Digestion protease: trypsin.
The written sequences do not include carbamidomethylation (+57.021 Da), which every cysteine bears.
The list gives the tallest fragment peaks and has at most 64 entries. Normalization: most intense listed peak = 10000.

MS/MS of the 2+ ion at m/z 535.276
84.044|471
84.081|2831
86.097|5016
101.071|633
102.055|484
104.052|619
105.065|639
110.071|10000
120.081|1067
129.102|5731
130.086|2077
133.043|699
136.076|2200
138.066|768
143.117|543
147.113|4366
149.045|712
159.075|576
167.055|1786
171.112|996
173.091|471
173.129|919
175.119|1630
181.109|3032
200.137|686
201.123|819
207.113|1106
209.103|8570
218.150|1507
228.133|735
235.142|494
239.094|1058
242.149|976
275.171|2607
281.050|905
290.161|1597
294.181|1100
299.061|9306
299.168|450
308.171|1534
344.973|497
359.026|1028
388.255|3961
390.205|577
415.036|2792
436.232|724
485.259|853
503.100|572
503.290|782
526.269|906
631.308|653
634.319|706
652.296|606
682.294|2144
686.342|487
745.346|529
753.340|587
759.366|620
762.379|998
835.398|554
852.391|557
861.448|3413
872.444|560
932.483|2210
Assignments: {"147.11": "y1 +K", "218.15": "y2 +A", "275.17": "y3 +G", "388.26": "y4 +I", "634.32": "y6 +MD", "762.38": "y7 +Q", "861.45": "y8 +V", "932.48": "y9 +A", "209.10": "b2 +HA", "308.17": "b3 +V", "436.23": "b4 +Q", "682.29": "b6 +MD", "852.39": "b8 +IG", "129.10": "y1-18", "130.09": "y1-17", "200.14": "y2-18", "201.12": "y2-17", "745.35": "y7-17", "290.16": "b3-18", "181.11": "a2", "526.27": "prec-18^2+", "143.12": "int(AV-28)", "171.11": "int(AV)", "228.13": "int(VQ)", "242.15": "int(IGA)", "299.17": "int(AVQ)", "84.04": "immonium Q-17", "84.08": "immonium K-17", "86.10": "immonium L/I", "101.07": "immonium Q", "104.05": "immonium M", "110.07": "immonium H"}
Interpretation: HAVQMDIGAK (99%)
PTMs: none
Observed mass: 1068.537 Da
Residues the ladder does not order: M5-D6